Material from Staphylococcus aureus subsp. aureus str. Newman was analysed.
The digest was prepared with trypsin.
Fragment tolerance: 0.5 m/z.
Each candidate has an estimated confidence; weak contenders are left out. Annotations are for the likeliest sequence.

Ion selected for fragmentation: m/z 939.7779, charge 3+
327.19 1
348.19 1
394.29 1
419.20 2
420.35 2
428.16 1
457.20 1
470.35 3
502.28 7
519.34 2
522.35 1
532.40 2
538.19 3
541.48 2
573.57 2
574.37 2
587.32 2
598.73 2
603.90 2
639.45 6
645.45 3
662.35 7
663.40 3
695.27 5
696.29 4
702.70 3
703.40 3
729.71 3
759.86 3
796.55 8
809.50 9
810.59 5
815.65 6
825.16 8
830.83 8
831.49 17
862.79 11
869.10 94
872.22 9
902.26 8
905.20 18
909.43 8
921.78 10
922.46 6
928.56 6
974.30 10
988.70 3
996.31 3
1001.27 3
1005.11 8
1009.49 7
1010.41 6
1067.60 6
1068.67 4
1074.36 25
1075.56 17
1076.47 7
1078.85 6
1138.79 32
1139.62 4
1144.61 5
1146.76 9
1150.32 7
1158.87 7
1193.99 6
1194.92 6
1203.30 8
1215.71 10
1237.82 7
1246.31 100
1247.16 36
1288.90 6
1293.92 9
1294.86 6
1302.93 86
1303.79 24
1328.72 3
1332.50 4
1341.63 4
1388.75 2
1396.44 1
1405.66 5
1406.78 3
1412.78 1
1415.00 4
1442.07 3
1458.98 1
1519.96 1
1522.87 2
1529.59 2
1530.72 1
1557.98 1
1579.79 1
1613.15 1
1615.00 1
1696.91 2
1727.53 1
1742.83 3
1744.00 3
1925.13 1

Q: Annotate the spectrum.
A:
- 502.28: y4
- 662.35: y5 +C[Carbamidomethyl]
- 809.50: y6 +F
- 1146.76: y9 +AHE
- 639.45: y10++ +M
- 1405.66: y11 +Q
- 703.40: y11++
- 909.43: y14++ +K[Label:13C(6)15N(2)]YL
- 974.30: y15++ +E
- 1009.49: y16++ +A
- 1074.36: y17++ +E
- 1138.79: y18++ +E
- 1246.31: y20++ +SQ
- 831.49: y20+++
- 1302.93: y21++ +I
- 869.10: y21+++
- 902.26: y22+++ +V
- 1412.78: b12
- 1742.83: b15 +QMA
- 872.22: b15++
- 1005.11: b17++ +HE
- 1078.85: b18++ +F
- 1158.87: b19++ +C[Carbamidomethyl]
- 1288.90: b21++ +PY
- 1332.50: b22++ +S
- 645.45: y5-NH3
- 1293.92: y21-H2O++
- 663.40: y5 isotope
- 810.59: y6 isotope
- 1406.78: y11 isotope
- 1744.00: b15 isotope

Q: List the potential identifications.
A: NVISQEEAEK[Label:13C(6)15N(2)]YLQMAHEFC[Carbamidomethyl]PYSK[Label:13C(6)15N(2)]
Match probability: 99%

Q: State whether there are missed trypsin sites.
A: Missed sites: 0.

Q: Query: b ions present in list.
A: b12, b15, b17, b18, b19, b21 and b22.

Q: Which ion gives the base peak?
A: The peak at m/z 1246.31 comes from y20++, that is, the last 20 residues (SQEEAEKYLQMAHEFCPYSK), charge 2+.